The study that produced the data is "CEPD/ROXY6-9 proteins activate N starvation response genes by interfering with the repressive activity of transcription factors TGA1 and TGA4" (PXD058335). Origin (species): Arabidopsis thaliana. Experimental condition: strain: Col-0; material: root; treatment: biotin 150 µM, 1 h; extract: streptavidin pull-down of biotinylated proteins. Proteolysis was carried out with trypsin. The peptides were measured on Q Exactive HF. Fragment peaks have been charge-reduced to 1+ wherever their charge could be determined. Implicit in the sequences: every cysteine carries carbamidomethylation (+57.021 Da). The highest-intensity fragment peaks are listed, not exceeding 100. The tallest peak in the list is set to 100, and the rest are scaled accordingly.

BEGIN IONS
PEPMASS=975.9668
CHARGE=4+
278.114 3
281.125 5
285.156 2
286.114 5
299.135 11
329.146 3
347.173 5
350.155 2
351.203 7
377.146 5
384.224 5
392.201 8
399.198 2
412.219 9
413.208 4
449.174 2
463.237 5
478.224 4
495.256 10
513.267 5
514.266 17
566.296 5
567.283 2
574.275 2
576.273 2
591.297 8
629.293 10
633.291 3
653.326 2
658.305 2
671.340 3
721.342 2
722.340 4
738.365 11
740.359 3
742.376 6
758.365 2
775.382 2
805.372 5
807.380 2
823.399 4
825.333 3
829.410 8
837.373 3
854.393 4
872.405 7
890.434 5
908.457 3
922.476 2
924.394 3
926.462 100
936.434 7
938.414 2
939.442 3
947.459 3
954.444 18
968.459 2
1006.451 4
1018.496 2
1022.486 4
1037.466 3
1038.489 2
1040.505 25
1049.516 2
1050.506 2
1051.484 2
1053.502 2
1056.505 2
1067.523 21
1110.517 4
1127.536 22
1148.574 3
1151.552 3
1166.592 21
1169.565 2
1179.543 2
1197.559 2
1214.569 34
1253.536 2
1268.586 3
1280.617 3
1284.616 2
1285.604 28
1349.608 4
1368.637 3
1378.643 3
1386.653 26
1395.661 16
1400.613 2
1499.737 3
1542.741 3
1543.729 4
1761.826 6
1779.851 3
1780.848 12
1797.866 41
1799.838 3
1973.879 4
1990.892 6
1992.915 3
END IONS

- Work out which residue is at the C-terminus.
  That is lysine (K).

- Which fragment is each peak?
  351.203,y3
514.266,y4
629.293,y5
742.376,y6
829.410,y7
926.462,y8
1040.505,y9
1127.536,y10
1214.569,y11
1285.604,y12
1386.653,y13
1499.737,y14
1797.866,y17
392.201,b3
463.237,b4
591.297,b5
738.365,b6
954.444,b8
1067.523,b9
1166.592,b10
1395.661,b12
1542.741,b13
1990.892,b17
908.457,y8-H2O
1022.486,y9-H2O
1110.517,y10-NH3
1268.586,y12-NH3
1368.637,y13-H2O
1779.851,y17-H2O
1780.848,y17-NH3
890.434,y17-H2O++
947.459,y18-NH3++
574.275,b5-NH3
721.342,b6-NH3
936.434,b8-H2O
1049.516,b9-H2O
1050.506,b9-NH3
1148.574,b10-H2O
1378.643,b12-NH3
1973.879,b17-NH3
278.114,internal YN
281.125,internal PSN-H2O
285.156,internal NGL
286.114,internal NNG
299.135,internal PSN
329.146,internal VND
347.173,internal FAQ
350.155,internal MFA
377.146,internal NDF
399.198,internal NNGL
412.219,internal LPSN
449.174,internal YNNG
513.267,internal PSNLT
633.291,internal PSLDYG

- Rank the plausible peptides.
  LMFAQFSELVNDFYNNGLPSNLTASSNPSLDYGFK, probability 99%

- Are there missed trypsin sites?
  Missed cleavages: none.

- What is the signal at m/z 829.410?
  The ion observed at m/z 829.410 is y7. It represents the last 7 residues (SLDYGFK), charge 1+.